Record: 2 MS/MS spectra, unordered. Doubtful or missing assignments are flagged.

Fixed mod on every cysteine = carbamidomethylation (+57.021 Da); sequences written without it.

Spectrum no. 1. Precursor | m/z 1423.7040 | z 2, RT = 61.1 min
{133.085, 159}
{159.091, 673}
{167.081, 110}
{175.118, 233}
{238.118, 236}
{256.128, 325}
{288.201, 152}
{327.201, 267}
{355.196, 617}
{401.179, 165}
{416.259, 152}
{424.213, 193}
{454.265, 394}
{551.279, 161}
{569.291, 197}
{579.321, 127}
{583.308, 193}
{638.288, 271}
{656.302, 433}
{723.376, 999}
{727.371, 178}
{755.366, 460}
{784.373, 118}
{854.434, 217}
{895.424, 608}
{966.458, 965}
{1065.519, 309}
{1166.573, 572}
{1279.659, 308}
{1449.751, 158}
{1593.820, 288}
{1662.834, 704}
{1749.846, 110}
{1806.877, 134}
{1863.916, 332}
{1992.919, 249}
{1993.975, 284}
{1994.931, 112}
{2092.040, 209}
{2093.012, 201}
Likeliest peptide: VDWPSAVVEGGSS(-18.01)GSGLLTVAGDGSYQLR
Estimated probability: 0.80
Other contenders: other (0.20)
What each peak is:
- 723.376: y6
- 966.458: y9
- 1662.834: y17
- 159.091: W immonium
- 355.196: PSAV internal
- 895.424: y8
- 1166.573: y11
- 755.366: b7
- 656.302: b6
- 454.265: PSAVV internal
- 1863.916: y20
- 256.128: PSA internal
- 1065.519: y10
- 1279.659: y12
- 1593.820: y16
- 638.288: b6-H2O
- 238.118: PSA-H2O internal
- 175.118: y1
- 854.434: b8
- 2092.040: y22
- 583.308: PSAVVE internal
- 727.371: a7
- 401.179: b3
- 1449.751: y14
- 288.201: y2
- 416.259: y3
- 1806.877: y19
- 579.321: y4
- 1749.846: y18

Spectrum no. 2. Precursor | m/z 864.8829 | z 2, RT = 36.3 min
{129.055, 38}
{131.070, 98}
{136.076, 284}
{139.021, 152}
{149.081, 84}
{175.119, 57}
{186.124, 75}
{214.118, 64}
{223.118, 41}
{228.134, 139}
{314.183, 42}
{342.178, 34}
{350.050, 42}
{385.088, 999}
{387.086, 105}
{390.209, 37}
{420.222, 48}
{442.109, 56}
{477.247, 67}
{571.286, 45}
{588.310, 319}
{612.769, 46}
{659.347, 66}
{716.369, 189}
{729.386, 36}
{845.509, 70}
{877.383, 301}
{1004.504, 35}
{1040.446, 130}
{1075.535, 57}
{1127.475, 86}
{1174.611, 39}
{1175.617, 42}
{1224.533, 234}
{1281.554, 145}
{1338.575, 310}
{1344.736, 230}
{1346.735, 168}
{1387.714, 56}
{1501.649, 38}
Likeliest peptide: not identified

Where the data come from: Digestion: trypsin. MS instrument: Q Exactive | fragmentation: HCD.